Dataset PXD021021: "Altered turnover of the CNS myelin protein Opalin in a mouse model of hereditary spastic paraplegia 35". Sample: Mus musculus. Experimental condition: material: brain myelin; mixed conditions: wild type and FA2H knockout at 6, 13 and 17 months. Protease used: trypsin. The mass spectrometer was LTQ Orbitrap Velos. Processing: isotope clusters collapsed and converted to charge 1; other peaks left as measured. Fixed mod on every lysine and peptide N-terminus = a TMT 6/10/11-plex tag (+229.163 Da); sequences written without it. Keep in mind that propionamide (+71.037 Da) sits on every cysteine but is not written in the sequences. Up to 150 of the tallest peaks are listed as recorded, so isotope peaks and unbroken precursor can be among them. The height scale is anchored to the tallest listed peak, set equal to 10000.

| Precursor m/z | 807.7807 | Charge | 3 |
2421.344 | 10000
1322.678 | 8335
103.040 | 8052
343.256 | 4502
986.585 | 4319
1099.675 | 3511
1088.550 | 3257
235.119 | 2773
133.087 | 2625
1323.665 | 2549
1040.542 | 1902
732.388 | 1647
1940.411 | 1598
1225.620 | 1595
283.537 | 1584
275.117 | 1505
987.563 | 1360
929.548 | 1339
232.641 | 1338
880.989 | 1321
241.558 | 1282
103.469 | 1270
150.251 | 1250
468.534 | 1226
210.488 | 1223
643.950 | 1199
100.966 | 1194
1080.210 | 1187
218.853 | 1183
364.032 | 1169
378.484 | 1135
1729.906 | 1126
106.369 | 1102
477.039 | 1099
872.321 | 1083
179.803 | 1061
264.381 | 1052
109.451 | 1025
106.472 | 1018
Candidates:
* IPIFSAAGLPHNEIAAQICR (confidence 90%)
Elemental formula: C106[13C]4H178N29[15N]O29S | Mass error: +0.1 ppm | Intensity explained: 46% | Bond coverage: 8 of 19 | Neutral mass: 2420.320 Da | Order taken from the database: P2-A7, N12-I14, A16-R20
Interpreted peaks:
732.39	y(6)
1088.55	y(9)
1225.62	y(10)
1322.68	y(11)
343.26	b(1)
929.55	b(7)
986.59	b(8)
1099.68	b(9)
880.99	b(15)(2+)
2421.34	precursor